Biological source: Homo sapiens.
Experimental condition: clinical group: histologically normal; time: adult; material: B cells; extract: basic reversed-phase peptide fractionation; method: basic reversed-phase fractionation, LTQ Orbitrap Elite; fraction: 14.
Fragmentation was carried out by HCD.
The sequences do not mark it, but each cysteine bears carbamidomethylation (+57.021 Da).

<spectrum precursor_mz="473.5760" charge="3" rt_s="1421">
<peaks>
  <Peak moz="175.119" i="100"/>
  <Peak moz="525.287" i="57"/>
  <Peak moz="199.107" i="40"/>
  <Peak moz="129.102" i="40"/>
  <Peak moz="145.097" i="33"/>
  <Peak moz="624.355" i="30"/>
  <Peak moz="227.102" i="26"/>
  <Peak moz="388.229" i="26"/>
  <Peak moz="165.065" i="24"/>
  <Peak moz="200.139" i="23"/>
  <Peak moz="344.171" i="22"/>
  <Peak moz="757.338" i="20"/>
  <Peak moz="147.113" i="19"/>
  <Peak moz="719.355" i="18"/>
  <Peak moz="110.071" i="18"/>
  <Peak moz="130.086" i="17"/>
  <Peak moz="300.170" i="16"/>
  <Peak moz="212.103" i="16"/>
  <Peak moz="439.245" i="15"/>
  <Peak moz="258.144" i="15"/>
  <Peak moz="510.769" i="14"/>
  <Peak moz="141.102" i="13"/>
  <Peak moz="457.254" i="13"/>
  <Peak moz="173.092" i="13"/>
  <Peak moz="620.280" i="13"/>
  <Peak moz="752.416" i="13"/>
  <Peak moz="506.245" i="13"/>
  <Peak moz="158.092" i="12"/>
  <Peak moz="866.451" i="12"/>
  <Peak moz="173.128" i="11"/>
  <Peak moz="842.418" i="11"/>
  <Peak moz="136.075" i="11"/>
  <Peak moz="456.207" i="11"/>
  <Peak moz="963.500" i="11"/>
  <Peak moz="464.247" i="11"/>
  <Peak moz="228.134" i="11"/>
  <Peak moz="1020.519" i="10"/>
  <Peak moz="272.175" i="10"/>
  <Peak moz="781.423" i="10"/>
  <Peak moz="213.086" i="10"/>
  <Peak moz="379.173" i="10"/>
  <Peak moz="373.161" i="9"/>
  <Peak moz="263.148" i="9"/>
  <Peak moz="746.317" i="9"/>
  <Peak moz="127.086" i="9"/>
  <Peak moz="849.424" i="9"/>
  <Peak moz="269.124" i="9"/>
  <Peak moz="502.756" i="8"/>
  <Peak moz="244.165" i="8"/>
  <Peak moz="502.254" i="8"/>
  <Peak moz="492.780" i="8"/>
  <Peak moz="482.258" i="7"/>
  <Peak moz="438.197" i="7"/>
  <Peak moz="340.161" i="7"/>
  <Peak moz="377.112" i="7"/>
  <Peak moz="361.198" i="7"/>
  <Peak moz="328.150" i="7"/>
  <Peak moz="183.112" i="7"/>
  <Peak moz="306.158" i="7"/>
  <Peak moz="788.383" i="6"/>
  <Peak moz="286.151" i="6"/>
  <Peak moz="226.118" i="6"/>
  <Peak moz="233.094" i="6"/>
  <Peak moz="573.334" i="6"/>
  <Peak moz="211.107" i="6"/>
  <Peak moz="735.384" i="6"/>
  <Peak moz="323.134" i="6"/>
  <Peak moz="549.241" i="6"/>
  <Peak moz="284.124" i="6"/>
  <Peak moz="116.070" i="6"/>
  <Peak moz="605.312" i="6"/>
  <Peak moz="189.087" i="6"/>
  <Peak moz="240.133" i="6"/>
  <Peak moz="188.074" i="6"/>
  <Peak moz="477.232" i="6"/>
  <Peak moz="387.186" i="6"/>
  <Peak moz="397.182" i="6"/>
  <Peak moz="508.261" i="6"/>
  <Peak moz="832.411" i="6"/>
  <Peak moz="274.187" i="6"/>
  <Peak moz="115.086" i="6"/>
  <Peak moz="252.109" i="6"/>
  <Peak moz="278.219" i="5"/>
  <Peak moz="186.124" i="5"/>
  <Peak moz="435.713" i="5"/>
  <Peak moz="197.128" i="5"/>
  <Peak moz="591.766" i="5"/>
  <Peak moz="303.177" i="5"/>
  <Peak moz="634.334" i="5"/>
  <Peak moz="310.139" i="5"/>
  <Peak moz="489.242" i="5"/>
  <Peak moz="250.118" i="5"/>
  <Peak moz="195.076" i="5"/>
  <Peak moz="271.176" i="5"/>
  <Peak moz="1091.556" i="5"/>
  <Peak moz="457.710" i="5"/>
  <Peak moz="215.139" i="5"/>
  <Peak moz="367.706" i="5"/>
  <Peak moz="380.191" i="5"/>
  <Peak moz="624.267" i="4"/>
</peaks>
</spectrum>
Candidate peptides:
#1 PETAGPNQVHNVR, 99%
Modifications: none | Theoretical neutral mass: 1417.7062 Da | Precursor error: -0.0 ppm | Explained intensity: 40% | Measured neutral mass: 1417.706 Da
Explained peaks: 175.119 y1, 274.187 y2, 388.229 y3, 525.287 y4, 263.148 y4++, 624.355 y5, 752.416 y6, 866.451 y7, 963.500 y8, 482.258 y8++, 510.769 y9++, 227.102 b2, 328.150 b3, 456.207 b5, 158.092 y1-NH3, 508.261 y4-NH3, 735.384 y6-NH3, 849.424 y7-NH3, 502.254 y9-NH3++, 310.139 b3-H2O, 438.197 b5-H2O, 199.107 a2, 226.118 internal-AGP, 269.124 internal-GPN, 340.161 internal-PNQ, 397.182 internal-GPNQ, 110.071 H immonium, 502.756 y9-NH3++ 13C